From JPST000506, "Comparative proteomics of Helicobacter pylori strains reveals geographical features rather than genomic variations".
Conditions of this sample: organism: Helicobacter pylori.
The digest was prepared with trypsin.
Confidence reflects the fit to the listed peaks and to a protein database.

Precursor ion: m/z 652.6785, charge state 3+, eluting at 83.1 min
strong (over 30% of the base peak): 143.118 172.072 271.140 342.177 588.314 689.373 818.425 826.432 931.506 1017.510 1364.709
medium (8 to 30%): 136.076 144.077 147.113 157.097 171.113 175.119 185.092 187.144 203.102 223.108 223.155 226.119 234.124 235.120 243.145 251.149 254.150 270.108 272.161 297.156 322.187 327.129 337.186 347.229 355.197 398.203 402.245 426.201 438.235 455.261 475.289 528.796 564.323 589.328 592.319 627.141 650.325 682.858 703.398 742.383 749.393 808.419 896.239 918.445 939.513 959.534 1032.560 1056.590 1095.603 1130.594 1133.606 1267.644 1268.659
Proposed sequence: [Carbamidomethyl]-GGVALHPGDGVIHTWLNR
Assignment confidence: medium
Competing matches: none
Observed mass: 1955.014 Da
Fragment assignments:
143.118	VA-CO internal
144.077	a2
157.097	GV internal
171.113	VA internal
172.072	b2
175.119	y1
223.155	LH-CO internal
235.120	HP internal
243.145	a3
251.149	LH internal
270.108	PGD internal
271.140	b3
322.187	ALH internal
327.129	PGDG internal
342.177	b4
402.245	y3
426.201	PGDGV internal
455.261	b5
564.323	a6
592.319	b6
682.858	y12^2+
689.373	b7
742.383	y13-H2O^2+
808.419	y6-H2O
826.432	y6
918.445	b10
939.513	y7
1017.510	b11
1095.603	y9
1130.594	b12
1267.644	b13
1364.709	y12